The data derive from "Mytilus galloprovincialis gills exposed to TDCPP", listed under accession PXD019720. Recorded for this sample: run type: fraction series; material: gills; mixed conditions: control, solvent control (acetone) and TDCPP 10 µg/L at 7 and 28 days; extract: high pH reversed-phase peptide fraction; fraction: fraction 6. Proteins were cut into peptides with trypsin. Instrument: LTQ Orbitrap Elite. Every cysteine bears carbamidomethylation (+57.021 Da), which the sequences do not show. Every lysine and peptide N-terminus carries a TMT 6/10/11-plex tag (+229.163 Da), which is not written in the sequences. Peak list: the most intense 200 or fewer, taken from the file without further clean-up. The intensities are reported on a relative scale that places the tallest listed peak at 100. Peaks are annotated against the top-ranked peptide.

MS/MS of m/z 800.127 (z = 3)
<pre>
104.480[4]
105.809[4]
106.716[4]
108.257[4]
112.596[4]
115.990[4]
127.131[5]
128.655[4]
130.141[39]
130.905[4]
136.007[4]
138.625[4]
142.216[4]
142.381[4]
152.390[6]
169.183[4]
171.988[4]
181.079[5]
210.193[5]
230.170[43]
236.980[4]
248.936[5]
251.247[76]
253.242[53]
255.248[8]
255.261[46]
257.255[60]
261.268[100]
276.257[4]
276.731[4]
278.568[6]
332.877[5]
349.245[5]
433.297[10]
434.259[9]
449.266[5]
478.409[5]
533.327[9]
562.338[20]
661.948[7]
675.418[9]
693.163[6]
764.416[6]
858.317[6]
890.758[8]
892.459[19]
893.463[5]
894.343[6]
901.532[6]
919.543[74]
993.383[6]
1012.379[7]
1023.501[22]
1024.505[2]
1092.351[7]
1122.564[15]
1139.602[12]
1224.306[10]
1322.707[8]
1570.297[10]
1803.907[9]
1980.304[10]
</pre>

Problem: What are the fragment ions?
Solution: 127.131 = reporter, 130.141 = reporter, 230.170 = tag ion, 349.245 = a1, 433.297 = y2, 434.259 = b2, 533.327 = b3, 562.338 = y3, 675.418 = y4, 892.459 = b6, 893.463 = b6 isotope, 901.532 = y6-H2O, 919.543 = y6, 1023.501 = b7, 1024.505 = b7 isotope, 1122.564 = b8

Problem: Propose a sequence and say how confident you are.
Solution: FGVTEEMVKPFLEGK 99%

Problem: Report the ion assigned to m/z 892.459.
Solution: The ion observed at m/z 892.459 is b6. It represents the first 6 residues (FGVTEE), charge 1+.

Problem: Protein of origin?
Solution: Arachidonate 5-lipoxygenase (MGAL_10B013732, A0A8B6G4S8), residues 318 to 332 (other genes whose proteins hold it: 2).

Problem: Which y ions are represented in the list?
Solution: y2, y3, y4 and y6.

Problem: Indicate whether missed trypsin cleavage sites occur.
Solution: None.